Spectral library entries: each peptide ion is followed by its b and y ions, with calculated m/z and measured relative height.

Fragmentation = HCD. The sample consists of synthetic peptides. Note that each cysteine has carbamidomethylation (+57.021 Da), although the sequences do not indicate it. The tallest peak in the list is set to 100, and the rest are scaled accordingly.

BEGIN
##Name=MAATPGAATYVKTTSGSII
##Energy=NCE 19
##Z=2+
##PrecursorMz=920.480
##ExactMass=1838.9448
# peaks
203.085 9 b2; 245.186 4 y2; 274.122 18 b3; 375.170 53 b4; 472.222 4 b5; 600.281 8 b7
671.318 9 b8; 733.398 100 y15 2+; 754.874 5 b16 2+; 772.366 8 b9; 783.922 23 y16 2+; 798.390 12 b17 2+
806.462 10 y8; 819.441 6 y17 2+; 854.932 19 b18 2+; 905.530 11 y9; 935.429 4 b10; 1034.498 7 b11
1068.594 11 y10; 1169.641 17 y11; 1240.678 25 y12; 1465.790 77 y15; 1595.773 5 b17
END

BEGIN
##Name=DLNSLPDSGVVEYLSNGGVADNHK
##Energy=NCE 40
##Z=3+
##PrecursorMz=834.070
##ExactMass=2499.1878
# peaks
147.113 99 y1; 229.118 100 b2; 284.172 23 y2; 343.161 30 b3; 398.215 33 y3; 430.193 20 b4
513.242 14 y4; 584.279 21 y5; 740.369 13 y7; 797.390 24 y8; 911.433 9 y9; 998.465 23 y10
998.479 23 b10; 1111.549 13 y11
END

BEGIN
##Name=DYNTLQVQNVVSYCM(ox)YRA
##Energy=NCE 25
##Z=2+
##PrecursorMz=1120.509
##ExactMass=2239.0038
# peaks
246.156 7 y2; 494.188 24 b4; 556.255 5 y4; 607.272 24 b5; 716.285 34 y5; 735.331 7 b6
817.377 22 y13 2+; 834.399 32 b7; 879.349 22 y6; 962.458 5 b8; 966.381 100 y7; 1065.449 49 y8
1164.518 15 y9; 1175.569 25 b10; 1274.638 16 b11; 1278.561 30 y10; 1406.619 42 y11; 1505.688 15 y12
1633.746 18 y13
END

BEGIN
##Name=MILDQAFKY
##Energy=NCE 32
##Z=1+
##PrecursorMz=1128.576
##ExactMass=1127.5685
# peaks
245.132 100 b2; 310.176 61 y2; 358.216 34 b3; 457.245 34 y3; 473.243 52 b4; 528.282 26 y4
601.301 29 b5; 656.340 19 y5; 672.339 70 b6; 771.367 19 y6; 819.407 8 b7; 884.451 17 y7
END

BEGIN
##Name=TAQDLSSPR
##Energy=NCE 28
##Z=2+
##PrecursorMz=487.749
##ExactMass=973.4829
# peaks
173.092 50 b2; 175.119 2 y1; 272.172 17 y2; 280.164 3 y5 2+; 301.151 10 b3; 359.204 31 y3
401.706 44 y7 2+; 416.178 12 b4; 437.225 8 y8 2+; 446.236 74 y4; 529.262 4 b5; 559.320 44 y5
616.294 1 b6; 674.347 100 y6; 802.405 88 y7; 873.442 7 y8
END

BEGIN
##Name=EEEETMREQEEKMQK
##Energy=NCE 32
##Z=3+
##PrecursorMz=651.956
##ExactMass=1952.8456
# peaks
147.113 46 y1; 259.092 29 b2; 275.171 9 y2; 406.212 14 y3; 534.307 8 y4; 603.301 15 y9 2+
668.821 25 y10 2+; 719.345 64 y11 2+; 783.866 41 y12 2+; 792.392 7 y6; 848.387 61 y13 2+; 905.367 5 b7
912.909 9 y14 2+; 1205.594 100 y9
END

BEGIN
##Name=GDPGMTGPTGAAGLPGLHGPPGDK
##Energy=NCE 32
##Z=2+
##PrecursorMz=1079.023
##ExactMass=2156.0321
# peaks
147.113 1 y1; 270.108 4 b3; 327.130 13 b4; 416.214 12 y4; 458.170 14 b5; 513.267 41 y5
559.218 17 b6; 570.288 58 y6; 616.240 11 b7; 707.347 30 y7; 771.407 8 y17 2+; 799.918 9 y18 2+
820.431 5 y8; 850.442 11 y19 2+; 871.361 3 b10; 877.453 5 y9; 915.962 3 y20 2+; 919.946 4 b21 2+
942.399 4 b11; 974.505 100 y10; 992.999 52 y22 2+; 1013.436 5 b12; 1087.589 8 y11; 1144.611 24 y12
1183.541 6 b14; 1215.648 22 y13; 1286.685 8 y14; 1343.707 15 y15; 1444.754 3 y16; 1541.807 17 y17
1598.828 16 y18; 1699.876 11 y19
END

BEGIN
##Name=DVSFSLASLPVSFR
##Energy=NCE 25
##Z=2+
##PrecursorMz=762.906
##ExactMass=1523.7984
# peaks
175.119 3 y1; 215.103 16 b2; 302.135 14 b3; 322.187 3 y2; 409.219 9 y3; 449.203 6 b4
495.293 1 y9 2+; 508.288 1 y4; 536.235 10 b5; 538.809 1 y10 2+; 605.341 99 y5; 612.343 2 y11 2+
649.319 9 b6; 655.859 2 y12 2+; 718.425 29 y6; 720.356 12 b7; 805.457 86 y7; 807.388 4 b8
876.494 100 y8; 920.472 2 b9; 989.578 35 y9; 1076.610 52 y10; 1223.678 10 y11; 1310.710 11 y12
END

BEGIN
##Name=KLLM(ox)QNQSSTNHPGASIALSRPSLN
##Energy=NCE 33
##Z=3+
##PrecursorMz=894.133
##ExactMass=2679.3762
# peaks
133.061 9 y1; 242.186 11 b2; 246.145 3 y2; 337.185 5 y6 2+; 355.270 10 b3; 430.230 15 y4
502.306 5 b4; 586.331 4 y5; 630.364 4 b5; 641.859 22 y13 2+; 673.363 19 y6; 699.843 14 b12 2+
710.389 8 y14 2+; 744.407 9 b6; 786.447 22 y7; 812.399 7 b15 2+; 857.484 52 y8; 861.450 6 y17 2+
904.966 13 y18 2+; 912.457 5 b17 2+; 968.995 5 y19 2+; 970.568 16 y9; 1026.017 13 y20 2+; 1057.600 31 y10
1090.046 6 y21 2+; 1128.637 11 y11; 1163.564 7 y22 2+; 1185.659 26 y12; 1261.620 18 b11; 1282.711 100 y13
END

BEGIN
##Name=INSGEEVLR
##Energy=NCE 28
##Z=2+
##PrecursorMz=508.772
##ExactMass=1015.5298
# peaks
175.119 8 y1; 228.134 43 b2; 288.203 8 y2; 315.166 7 b3; 323.182 1 y5 2+; 351.693 1 y6 2+
372.188 1 b4; 387.271 10 y3; 395.209 2 y7 2+; 452.230 5 y8 2+; 501.230 1 b5; 516.314 23 y4
630.273 1 b6; 645.357 12 y5; 702.378 27 y6; 729.341 1 b7; 789.410 100 y7; 842.425 1 b8
903.453 45 y8
END

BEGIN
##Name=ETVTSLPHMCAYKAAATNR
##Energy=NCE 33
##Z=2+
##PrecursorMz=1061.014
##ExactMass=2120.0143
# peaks
175.119 4 y1; 431.214 6 b4; 532.284 7 y5; 603.321 16 y6; 697.327 21 y12 2+; 731.416 5 y7
745.853 100 y13 2+; 802.395 12 y14 2+; 894.479 5 y8; 896.435 7 y16 2+; 965.516 13 y9; 996.482 12 b9
996.493 12 y18 2+; 1125.547 14 y10; 1256.587 20 y11; 1393.646 12 y12; 1490.699 64 y13
END

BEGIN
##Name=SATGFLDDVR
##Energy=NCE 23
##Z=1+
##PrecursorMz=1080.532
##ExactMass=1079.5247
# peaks
175.119 9 y1; 274.187 100 y2; 389.214 26 y3; 504.241 2 y4; 617.325 1 y5; 821.415 1 y7
906.420 2 b9; 922.463 2 y8
END

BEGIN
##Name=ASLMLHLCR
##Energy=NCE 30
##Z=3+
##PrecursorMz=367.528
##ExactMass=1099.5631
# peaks
159.076 18 b2; 175.119 15 y1; 293.150 95 y4 2+; 335.150 21 y2; 349.692 36 y5 2+; 415.212 28 y6 2+
448.234 63 y3; 471.754 11 y7 2+; 515.270 7 y8 2+; 585.293 100 y4; 698.377 73 y5; 829.417 45 y6
END